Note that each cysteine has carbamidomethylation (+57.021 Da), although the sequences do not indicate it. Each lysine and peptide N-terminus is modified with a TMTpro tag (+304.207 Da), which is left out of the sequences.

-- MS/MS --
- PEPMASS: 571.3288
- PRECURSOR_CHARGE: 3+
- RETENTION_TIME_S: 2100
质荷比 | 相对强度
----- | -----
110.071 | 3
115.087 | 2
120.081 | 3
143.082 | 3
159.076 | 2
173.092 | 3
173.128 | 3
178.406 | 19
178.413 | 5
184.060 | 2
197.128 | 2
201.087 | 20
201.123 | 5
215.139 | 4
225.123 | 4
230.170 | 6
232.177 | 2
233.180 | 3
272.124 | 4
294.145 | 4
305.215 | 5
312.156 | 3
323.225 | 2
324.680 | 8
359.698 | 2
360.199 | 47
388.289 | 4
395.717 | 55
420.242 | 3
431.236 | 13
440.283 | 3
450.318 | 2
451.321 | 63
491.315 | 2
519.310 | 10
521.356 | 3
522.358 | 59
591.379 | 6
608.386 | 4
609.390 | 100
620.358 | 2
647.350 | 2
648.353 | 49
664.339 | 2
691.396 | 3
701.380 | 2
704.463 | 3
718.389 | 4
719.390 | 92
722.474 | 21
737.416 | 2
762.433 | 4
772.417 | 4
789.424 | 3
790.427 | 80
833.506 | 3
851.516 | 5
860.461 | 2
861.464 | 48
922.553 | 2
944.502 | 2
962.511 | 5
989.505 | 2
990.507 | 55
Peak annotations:
451.321,y1 +K
522.358,y2 +A
609.390,y3 +S
722.474,y4 +L
851.516,y5 +E
922.553,y6 +A
420.242,b1 +S[Formyl]
519.310,b2 +V
648.353,b3 +E
719.390,b4 +A
790.427,b5 +A
861.464,b6 +A
990.507,b7 +E
591.379,y3-H2O
704.463,y4-H2O
833.506,y5-H2O
701.380,b4-H2O
772.417,b5-H2O
491.315,a2
620.358,a3
691.396,a4
762.433,a5
962.511,a7
115.087,int(AA-CO)
143.082,int(AA)
159.076,int(SA)
173.092,int(EA-CO)
173.128,int(LS-CO)
201.087,int(EA)
201.123,int(LS)
272.124,int(EAA)
305.215,tag ion
Best match: S[Formyl]VEAAAELSAK
Confidence: highly likely, 90%
Monoisotopic mass: 1710.9649 Da
Share of listed intensity explained: 75%
Backbone bonds with an ion: 10 of 10
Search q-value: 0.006
Protein: Parathymosin (PTMS, P20962)
Organism: Homo sapiens
Order taken from the database: none

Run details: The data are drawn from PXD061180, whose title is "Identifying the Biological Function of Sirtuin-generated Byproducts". The sample was obtained from Homo sapiens. Sample conditions: strain: HCT116; material: cell lysate; extract: soluble fraction after 48-58 °C heat gradient; multiplexed treatments: water control, O-acetyl-ADP-ribose, ADP-ribose, nicotinamide, NAD, AMP (1 mM each). Enzyme: trypsin. Instrument: Orbitrap Fusion Lumos (fragmentation by HCD).